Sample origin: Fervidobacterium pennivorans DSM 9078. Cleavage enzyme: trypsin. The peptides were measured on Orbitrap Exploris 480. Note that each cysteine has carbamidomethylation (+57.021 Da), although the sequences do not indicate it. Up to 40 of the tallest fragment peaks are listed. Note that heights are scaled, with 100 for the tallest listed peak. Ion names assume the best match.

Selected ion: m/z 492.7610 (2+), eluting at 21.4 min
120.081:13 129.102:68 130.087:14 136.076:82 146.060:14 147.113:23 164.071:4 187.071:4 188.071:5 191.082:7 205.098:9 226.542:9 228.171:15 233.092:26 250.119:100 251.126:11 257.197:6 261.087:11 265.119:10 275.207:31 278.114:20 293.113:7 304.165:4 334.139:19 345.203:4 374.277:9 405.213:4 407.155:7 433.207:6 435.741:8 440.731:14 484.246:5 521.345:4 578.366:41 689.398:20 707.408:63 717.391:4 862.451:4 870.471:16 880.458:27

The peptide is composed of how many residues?
Residues: 8.

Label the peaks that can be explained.
147.113: y1 +K, 275.207: y2 +K, 374.277: y3 +V, 521.345: y4 +F, 578.366: y5 +G, 707.408: y6 +E, 870.471: y7 +Y, 435.741: y7++, 278.114: b2 +NY, 407.155: b3 +E, 129.102: y1-H2O, 130.087: y1-NH3, 257.197: y2-H2O, 689.398: y6-H2O, 345.203: y6-H2O++, 261.087: b2-NH3, 250.119: a2, 484.246: p-NH3++, 187.071: int(EG), 205.098: int(GF), 228.171: int(VK), 265.119: int(YE-CO), 293.113: int(YE), 304.165: int(GFV), 334.139: int(EGF), 433.207: int(EGFV), 120.081: imm F, 136.076: imm Y

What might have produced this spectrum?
{"NYEGFVKK": 0.99}

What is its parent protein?
Protein translocase subunit SecY (secY, H9UD77), residues 414 to 421.

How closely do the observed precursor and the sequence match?
Calculation gives m/z 492.7611, hence an error of -0.2 ppm.